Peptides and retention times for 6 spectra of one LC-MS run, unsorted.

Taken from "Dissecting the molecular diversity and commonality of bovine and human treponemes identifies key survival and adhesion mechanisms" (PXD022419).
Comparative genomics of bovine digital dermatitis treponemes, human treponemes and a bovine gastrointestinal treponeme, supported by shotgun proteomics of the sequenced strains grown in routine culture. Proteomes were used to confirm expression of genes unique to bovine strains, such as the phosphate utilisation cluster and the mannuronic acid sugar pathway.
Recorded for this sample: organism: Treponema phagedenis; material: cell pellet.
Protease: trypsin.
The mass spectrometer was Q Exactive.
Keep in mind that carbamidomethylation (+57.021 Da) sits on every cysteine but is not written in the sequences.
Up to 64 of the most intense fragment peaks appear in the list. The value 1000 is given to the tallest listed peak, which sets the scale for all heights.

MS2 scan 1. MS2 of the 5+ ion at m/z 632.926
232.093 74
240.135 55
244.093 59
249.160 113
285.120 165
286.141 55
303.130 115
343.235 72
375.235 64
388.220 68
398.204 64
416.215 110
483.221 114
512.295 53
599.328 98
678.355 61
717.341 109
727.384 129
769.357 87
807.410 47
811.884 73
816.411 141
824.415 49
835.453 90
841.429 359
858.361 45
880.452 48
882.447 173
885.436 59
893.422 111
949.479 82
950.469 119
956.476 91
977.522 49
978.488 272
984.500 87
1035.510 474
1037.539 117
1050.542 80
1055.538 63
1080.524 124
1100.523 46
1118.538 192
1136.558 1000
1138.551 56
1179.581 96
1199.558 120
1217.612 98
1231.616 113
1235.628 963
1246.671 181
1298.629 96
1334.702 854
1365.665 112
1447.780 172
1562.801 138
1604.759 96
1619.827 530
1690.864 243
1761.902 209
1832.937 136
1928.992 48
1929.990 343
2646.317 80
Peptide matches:
1. SGSAIVTDSGKDLPAAAGDIVVTGHNQSHSIR	99%
Fragment assignments: y3 375.24, y4 512.30, y5 599.33, y6 727.38, y7 841.43, y8 978.49, y9 1035.51, y10 1136.56, y11 1235.63, y12 1334.70, y13 1447.78, y14 1562.80, y15 1619.83, y16 1690.86, y17 1761.90, y18 1832.94, y19 1929.99, y26 2646.32, b3 232.09, b4 303.13, b5 416.22, b12 1118.54, b13 1231.62, b26^2 1217.61, b4-18 285.12, b5-18 398.20, b12-18 1100.52, a5 388.22, internal-PAA 240.14, internal-AGD 244.09, internal-GDI 286.14, internal-PAAAGD 483.22
Looks chimeric with: IYEQWESQGCFKPVK, charge 3, m/z 633.64; its peaks: y3 343.24, y7 835.45, y9 1050.54, y10 1179.58, y11 1365.67
Elution time: 43.4 minutes

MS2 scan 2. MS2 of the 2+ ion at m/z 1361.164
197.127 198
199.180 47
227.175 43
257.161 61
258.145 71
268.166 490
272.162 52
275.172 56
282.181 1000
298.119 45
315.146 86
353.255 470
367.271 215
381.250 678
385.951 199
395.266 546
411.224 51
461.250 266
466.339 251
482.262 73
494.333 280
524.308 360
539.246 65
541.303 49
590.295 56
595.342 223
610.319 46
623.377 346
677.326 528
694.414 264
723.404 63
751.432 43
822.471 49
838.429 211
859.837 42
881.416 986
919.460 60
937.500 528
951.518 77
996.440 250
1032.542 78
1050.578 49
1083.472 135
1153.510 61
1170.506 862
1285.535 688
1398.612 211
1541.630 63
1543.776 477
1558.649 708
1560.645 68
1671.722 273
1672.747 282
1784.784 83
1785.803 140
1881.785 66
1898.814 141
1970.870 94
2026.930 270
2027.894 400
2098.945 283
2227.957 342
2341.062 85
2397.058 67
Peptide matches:
1. VPALIEAGADILCIDSSDGFSEWQK	99%
Fragment assignments: y2 275.17, y3 461.25, y4 590.30, y5 677.33, y7 881.42, y8 996.44, y9 1083.47, y10 1170.51, y11 1285.54, y12 1398.61, y13 1558.65, y14 1671.72, y17 1970.87, y18 2027.89, y19 2098.95, y20 2227.96, y21 2341.06, b2 197.13, b3 268.17, b4 381.25, b5 494.33, b6 623.38, b7 694.41, b8 751.43, b9 822.47, b10 937.50, b11 1050.58, y2-18 257.16, y2-17 258.15, y13-17 1541.63, a4 353.26, a5 466.34, internal-LI-28 199.18, internal-LI 227.18, internal-PAL 282.18, internal-WQ 315.15, internal-PALI 395.27, internal-PALIE 524.31, internal-PALIEA 595.34
Elution time: 84.5 minutes

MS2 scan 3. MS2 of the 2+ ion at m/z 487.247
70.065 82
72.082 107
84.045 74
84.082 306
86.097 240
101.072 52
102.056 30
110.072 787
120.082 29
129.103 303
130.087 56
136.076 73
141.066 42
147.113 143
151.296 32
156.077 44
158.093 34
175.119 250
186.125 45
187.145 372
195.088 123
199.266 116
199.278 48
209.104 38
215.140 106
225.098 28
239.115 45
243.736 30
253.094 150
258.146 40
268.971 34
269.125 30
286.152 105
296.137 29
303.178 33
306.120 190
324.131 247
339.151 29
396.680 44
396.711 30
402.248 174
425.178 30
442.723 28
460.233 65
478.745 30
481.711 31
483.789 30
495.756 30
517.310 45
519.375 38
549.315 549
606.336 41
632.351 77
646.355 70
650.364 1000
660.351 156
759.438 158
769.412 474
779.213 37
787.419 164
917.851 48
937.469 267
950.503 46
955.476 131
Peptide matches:
1. ADHTFVQR	99%
Fragment assignments: y1 175.12, y2 303.18, y3 402.25, y4 549.32, y5 650.36, y6 787.42, b3 324.13, b4 425.18, y1-17 158.09, y2-17 286.15, y5-18 632.35, y6-18 769.41, y7-18^2 442.72, b3-18 306.12, a3 296.14, internal-DH-28 225.10, internal-HT 239.12, internal-DH 253.09, immonium V 72.08, immonium Q-17 84.05, immonium Q 101.07, immonium H 110.07, immonium F 120.08
Elution time: 19.3 minutes

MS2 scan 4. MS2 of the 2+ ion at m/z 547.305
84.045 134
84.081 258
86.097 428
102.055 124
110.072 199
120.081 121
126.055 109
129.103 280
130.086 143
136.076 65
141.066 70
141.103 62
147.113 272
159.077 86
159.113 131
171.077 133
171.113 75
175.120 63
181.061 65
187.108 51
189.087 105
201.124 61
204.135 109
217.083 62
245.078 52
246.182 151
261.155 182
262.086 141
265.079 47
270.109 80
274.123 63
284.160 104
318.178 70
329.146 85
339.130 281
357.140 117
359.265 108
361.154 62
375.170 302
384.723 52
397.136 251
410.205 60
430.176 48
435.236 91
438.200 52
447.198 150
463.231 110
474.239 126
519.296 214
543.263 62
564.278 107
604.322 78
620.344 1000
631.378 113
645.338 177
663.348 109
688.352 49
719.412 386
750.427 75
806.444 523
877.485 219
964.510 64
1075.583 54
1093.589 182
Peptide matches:
1. [Gln->pyro-Glu]-QTIHTVINGK	99%
Fragment assignments: y1 147.11, y2 204.14, y3 318.18, y6 631.38, y7^2 384.72, b4 463.23, b5 564.28, b6 663.35, y1-18 129.10, y1-17 130.09, y2-17 187.11, y7-18 750.43, b6-18 645.34, a1 84.05, a4 435.24, immonium K-17 84.08, immonium L/I 86.10, immonium H 110.07
Elution time: 35.2 minutes

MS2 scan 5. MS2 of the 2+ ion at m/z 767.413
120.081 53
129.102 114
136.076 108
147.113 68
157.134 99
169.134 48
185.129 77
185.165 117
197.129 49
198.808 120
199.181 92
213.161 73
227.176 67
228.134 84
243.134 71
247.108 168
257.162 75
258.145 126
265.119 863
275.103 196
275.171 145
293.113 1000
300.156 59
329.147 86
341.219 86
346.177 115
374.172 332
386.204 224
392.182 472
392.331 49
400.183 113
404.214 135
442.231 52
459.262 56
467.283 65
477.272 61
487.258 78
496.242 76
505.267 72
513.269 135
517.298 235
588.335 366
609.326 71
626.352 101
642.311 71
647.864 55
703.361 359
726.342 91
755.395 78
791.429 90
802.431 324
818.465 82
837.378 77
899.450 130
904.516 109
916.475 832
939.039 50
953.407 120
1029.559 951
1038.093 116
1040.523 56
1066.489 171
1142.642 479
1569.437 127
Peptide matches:
1. EYVILNVDALEQK	99%
Fragment assignments: y1 147.11, y2 275.17, y3 404.21, y4 517.30, y5 588.34, y6 703.36, y7 802.43, y8 916.48, y9 1029.56, y10 1142.64, b2 293.11, b3 392.18, b4 505.27, y1-18 129.10, y2-18 257.16, y2-17 258.15, y3-18 386.20, y8-17 899.45, b2-18 275.10, b3-18 374.17, b4-18 487.26, a2 265.12, a4 477.27, internal-AL-28 157.13, internal-AL 185.13, internal-VI-28 185.17, internal-IL-28 199.18, internal-VI 213.16, internal-IL 227.18, internal-LN 228.13, internal-LE 243.13, internal-DAL 300.16, internal-NVD 329.15, internal-ILN 341.22, internal-NVDA 400.18, internal-LNVD 442.23, immonium Y 136.08
Elution time: 62.5 minutes

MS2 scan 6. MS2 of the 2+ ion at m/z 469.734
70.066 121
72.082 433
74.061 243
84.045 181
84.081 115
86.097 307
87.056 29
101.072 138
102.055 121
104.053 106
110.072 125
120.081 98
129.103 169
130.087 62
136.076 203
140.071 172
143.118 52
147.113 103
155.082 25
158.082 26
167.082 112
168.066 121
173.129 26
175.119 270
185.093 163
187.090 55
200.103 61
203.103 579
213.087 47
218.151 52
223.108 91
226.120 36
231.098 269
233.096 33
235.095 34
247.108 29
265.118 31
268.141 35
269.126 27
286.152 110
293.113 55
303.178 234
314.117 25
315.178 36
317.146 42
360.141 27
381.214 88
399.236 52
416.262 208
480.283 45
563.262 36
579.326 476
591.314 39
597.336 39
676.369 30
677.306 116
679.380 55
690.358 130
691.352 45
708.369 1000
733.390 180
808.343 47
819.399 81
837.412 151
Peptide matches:
1. TEEYLQR	99%
Fragment assignments: y1 175.12, y2 303.18, y3 416.26, y4 579.33, y5 708.37, y6 837.41, b2 231.10, b3 360.14, y2-17 286.15, y3-17 399.24, y5-18 690.36, y6-18 819.40, b2-18 213.09, a1 74.06, a2 203.10, internal-EY-28 265.12, internal-EY 293.11, immonium E-18 84.05, immonium L/I 86.10, immonium Q 101.07, immonium E 102.06, immonium Y 136.08
Elution time: 26.3 minutes